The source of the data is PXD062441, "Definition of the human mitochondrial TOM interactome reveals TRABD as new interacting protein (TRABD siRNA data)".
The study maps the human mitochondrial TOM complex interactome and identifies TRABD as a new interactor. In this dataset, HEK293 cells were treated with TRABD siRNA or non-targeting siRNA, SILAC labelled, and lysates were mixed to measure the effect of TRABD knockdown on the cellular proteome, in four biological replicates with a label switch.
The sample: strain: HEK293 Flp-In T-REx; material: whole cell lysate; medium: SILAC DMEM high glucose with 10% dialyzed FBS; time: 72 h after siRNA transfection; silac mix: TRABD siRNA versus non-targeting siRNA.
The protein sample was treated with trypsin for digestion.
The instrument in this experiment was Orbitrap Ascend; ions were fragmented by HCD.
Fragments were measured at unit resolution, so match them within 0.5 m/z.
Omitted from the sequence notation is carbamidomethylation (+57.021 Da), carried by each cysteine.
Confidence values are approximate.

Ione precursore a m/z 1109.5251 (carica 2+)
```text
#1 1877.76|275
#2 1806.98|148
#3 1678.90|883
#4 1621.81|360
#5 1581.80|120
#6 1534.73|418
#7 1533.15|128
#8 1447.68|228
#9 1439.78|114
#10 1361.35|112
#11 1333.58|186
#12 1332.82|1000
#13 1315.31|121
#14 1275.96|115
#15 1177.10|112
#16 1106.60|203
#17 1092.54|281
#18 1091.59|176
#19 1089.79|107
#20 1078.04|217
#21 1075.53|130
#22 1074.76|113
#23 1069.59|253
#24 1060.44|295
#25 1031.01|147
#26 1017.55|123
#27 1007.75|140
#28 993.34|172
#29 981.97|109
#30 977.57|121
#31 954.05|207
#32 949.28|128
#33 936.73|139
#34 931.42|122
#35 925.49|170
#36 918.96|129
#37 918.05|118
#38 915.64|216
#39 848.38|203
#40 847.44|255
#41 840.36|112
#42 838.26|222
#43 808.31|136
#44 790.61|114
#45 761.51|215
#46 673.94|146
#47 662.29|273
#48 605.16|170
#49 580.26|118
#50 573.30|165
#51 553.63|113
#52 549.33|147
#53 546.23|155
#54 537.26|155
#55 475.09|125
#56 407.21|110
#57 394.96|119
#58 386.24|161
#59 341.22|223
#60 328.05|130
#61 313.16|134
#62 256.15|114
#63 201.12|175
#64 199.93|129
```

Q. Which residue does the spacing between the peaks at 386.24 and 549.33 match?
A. Delta = 163.09; match: tyrosine (Y) (residue mass 163.06).

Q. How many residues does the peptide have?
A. Peptide length = 20 residues.

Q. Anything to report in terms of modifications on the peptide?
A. Yes. Modification entry: a heavy SILAC label on R20.

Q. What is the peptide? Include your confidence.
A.
* VLQAQGSSDPEEESVLYSNR[+10.0083] [99%]

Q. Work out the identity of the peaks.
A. 313.16 a3, 341.22 b3, 386.24 y3, 549.33 y4, 580.26 b6-NH3, 662.29 y5, 761.51 y6, 977.57 y8, 1106.60 y9, 1332.82 y11, 1439.78 b14-H2O, 1447.68 y12, 1534.73 y13, 1621.81 y14, 1678.90 y15, 1806.98 y16, 1877.76 y17

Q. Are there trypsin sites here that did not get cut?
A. Missed sites: 0.

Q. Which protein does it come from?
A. Mitochondrial import receptor subunit TOM34 (TOMM34, Q15785), residues 38 to 57.

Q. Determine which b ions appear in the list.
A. b3.